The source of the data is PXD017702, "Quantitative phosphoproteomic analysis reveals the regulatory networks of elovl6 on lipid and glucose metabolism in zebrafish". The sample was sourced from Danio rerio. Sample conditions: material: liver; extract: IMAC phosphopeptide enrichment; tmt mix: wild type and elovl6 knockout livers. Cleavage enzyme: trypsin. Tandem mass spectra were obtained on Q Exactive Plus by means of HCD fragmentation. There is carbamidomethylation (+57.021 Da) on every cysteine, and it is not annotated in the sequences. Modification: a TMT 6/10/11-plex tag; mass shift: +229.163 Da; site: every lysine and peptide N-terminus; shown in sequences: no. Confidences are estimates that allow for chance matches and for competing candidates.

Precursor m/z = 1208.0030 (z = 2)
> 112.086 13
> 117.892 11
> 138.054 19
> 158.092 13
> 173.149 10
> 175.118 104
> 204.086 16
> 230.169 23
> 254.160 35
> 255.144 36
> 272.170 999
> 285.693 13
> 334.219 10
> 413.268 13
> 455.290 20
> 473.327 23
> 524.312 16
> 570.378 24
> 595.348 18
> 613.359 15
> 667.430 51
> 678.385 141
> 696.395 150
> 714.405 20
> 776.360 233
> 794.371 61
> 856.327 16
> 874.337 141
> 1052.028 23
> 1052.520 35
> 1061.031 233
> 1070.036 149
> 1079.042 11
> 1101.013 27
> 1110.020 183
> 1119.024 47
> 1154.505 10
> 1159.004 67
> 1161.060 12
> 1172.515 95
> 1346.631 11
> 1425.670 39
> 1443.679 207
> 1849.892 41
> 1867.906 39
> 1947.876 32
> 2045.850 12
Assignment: S(ph)RS(ph)AT(ph)PPPSYVTNSNDPR
ID confidence: about even, 50%
Other possibilities: S(ph)RSAT(ph)PPPSYVTNS(ph)NDPR [less likely, 10%]; S(ph)RSAT(ph)PPPS(ph)YVTNSNDPR [less likely, 10%]
Same sequence; the site is what is uncertain.
Assigned peaks (first sequence): imm. R-17 (112.086); y1-17 (158.092); y1 (175.118); whole tag (230.169); y2-18 (254.160); y2-17 (255.144); y2 (272.170); b2-98 (455.290); b5-98 (874.337); parent-98^2 (1159.004); y12 (1346.631); y13-18 (1425.670); y13 (1443.679); b16-98 (2045.850)